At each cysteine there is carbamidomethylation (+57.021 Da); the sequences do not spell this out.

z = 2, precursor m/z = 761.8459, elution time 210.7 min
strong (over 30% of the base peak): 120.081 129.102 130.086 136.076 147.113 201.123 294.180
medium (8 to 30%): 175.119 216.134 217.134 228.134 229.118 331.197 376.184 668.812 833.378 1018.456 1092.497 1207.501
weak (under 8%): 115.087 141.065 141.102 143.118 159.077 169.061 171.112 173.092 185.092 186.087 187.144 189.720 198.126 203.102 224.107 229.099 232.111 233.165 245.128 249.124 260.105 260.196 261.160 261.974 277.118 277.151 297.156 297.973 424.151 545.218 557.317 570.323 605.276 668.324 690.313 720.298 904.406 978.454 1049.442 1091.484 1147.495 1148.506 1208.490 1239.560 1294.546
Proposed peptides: {"DLFENALDNCPSK": "99%"}
Modifications: only the fixed ones | Chemical formula: C64H99N17O24S | Monoisotopic mass: 1521.6770 Da | Precursor mass error: +0.2 ppm | Share of listed intensity explained: 57% | Neutral mass: 1521.677 Da
Peak labels: 147.11 is y1, 331.20 is y3, 605.28 is y5, 720.30 is y6, 833.38 is y7, 904.41 is y8, 1018.46 is y9, 1147.50 is y10, 229.12 is b2, 376.18 is b3, 690.31 is b6, 129.10 is y1-H2O, 130.09 is y1-NH3, 216.13 is y2-H2O, 201.12 is a2, 185.09 is PS internal, 186.09 is NA internal, 233.17 is LF-CO internal, 249.12 is FE-CO internal, 261.16 is LF internal, 277.12 is FE internal, 120.08 is imm F, 1148.51 is y10 13C

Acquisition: Sample organism: Trichoplax sp. H2. Conditions of this sample: material: whole animals. Protease: trypsin. Which instrument and fragmentation? Q Exactive and HCD.